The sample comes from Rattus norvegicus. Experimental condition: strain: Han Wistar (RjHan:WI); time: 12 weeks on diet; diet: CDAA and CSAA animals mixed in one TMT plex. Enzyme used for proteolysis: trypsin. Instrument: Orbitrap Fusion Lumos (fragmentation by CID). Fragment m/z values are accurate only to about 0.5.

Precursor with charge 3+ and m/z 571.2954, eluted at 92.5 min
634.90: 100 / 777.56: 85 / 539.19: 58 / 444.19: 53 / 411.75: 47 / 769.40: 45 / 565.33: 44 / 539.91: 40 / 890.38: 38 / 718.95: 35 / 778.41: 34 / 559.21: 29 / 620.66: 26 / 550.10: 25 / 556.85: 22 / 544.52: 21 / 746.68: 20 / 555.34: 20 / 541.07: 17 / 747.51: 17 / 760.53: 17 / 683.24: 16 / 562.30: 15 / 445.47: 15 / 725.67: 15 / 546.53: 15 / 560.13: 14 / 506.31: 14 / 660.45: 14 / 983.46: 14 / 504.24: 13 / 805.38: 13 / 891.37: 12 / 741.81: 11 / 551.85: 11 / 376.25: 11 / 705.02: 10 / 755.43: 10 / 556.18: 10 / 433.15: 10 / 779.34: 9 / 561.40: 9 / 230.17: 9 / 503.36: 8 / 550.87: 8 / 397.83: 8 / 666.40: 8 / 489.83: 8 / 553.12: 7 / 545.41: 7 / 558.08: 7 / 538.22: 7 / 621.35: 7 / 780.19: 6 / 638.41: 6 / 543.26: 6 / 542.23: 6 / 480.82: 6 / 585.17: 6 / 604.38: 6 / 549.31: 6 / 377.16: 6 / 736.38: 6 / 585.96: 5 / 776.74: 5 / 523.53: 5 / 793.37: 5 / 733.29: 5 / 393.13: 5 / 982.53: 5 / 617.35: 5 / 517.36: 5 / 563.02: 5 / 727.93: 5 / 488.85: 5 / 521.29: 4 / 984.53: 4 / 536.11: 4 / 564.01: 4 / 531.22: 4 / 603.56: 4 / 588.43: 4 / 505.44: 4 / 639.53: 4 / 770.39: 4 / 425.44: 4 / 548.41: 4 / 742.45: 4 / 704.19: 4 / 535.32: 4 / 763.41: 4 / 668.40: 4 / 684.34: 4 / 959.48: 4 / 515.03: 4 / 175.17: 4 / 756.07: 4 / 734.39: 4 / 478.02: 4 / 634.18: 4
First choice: (tmt)-YIC(cam)RPGYEPATR
ID confidence: almost certain
Formula: C73[13C]4H119N20[15N]O21S | Calculated mass: 1710.8715 Da | Bond coverage: 10 of 11 | From protein: C4b-binding protein alpha chain (C4bpa, Q63514) | Position in protein: 294-305 | Precursor neutral mass: 1710.864 Da | Order not fixed by the main ion series: Y7-E8
Marked peaks: 634.90 (b8++) | 444.19 (y4) | 411.75 (b4++) | 769.40 (b11++) | 565.33 (parent-H2O+++) | 890.38 (y8) | 718.95 (b10++) | 555.34 (y5-H2O) | 760.53 (b11-H2O++) | 683.24 (b9++) | 506.31 (b2) | 660.45 (y11++) | 805.38 (b4-NH3) | 891.37 (y8 isotope) | 556.18 (y5-H2O isotope) | 561.40 (b7-H2O++) | 666.40 (b3) | 638.41 (a3) | 736.38 (y6) | 793.37 (y7) | 393.13 (b1) | 175.17 (y1)